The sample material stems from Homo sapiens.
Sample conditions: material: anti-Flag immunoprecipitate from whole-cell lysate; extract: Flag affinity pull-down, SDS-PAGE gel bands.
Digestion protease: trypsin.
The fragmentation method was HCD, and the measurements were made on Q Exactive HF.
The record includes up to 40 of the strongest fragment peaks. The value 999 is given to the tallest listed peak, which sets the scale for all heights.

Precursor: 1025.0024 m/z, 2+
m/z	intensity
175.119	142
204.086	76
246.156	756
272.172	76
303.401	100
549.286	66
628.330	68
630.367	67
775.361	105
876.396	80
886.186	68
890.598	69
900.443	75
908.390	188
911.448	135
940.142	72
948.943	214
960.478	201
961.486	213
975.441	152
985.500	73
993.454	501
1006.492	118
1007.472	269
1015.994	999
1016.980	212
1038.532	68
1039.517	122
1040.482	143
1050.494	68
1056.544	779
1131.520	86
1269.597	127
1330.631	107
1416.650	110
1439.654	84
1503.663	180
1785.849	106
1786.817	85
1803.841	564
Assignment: ELKEQYSDAPEEIRDAR
Reliability: very high
Modified residues: none; Monoisotopic mass: 2047.9811 Da; Explained intensity: 61%; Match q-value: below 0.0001; Taxon: Homo sapiens
Fragment annotation:
y(1)	175.12
y(2)	246.16
b(5)	628.33
y(5)	630.37
y(13)^2	775.36
y(16)^2	960.48
b(8)-18	975.44
y(8)	985.50
b(8)	993.45
p-18^2	1015.99
y(9)-18	1038.53
y(9)-17	1039.52
y(9)	1056.54
b(15)-17	1786.82
b(15)	1803.84